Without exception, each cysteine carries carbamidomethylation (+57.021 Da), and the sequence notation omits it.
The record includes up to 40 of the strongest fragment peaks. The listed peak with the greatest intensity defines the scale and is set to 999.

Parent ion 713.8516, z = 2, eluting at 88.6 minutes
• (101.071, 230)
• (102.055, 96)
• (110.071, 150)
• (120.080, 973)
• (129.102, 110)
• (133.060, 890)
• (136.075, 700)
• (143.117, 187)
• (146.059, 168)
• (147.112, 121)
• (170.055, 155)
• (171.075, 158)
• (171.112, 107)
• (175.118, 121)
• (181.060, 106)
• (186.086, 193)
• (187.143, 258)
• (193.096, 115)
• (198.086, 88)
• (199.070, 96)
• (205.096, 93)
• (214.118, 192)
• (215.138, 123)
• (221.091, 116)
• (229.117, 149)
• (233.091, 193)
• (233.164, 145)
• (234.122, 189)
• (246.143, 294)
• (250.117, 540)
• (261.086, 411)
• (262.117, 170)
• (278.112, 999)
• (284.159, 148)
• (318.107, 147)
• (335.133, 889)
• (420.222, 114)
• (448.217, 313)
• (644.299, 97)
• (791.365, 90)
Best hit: NYGIVNFGQSTLN
Estimated confidence: probable, 85%
Alternative assignments: another sequence or form (outside chance, 15%)
Modified residues: none | Theoretical neutral mass: 1425.6888 Da | Precursor mass error: -0.1 ppm | Source protein: Bm6398, isoform b (Bm6398, A0A0J9XUJ1) | Species: Brugia malayi | Measured neutral mass: 1425.689 Da | Termini: one end was not made by the enzyme
Fragment annotation:
| m/z | ion |
|---|---|
| 133.060 | y1 +N |
| 246.143 | y2 +L |
| 278.112 | b2 +NY |
| 335.133 | b3 +G |
| 448.217 | b4 +I |
| 229.117 | y2-NH3 |
| 261.086 | b2-NH3 |
| 318.107 | b3-NH3 |
| 644.299 | b6-NH3 |
| 791.365 | b7-NH3 |
| 250.117 | a2 |
| 420.222 | a4 |
| 143.117 | int. GI-CO |
| 171.112 | int. GI |
| 186.086 | int. GQ |
| 187.143 | int. TL-CO |
| 193.096 | int. YG-CO |
| 205.096 | int. FG |
| 214.118 | int. VN |
| 215.138 | int. TL |
| 221.091 | int. YG |
| 234.122 | int. NF-CO |
| 262.117 | int. NF |
| 101.071 | Imm-Q |
| 120.080 | Imm-F |
| 136.075 | Imm-Y |

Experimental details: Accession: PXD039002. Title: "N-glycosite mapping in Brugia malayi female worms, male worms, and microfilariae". The origin of the sample is Brugia malayi. The digest was prepared with trypsin. Measured on Q Exactive (HCD).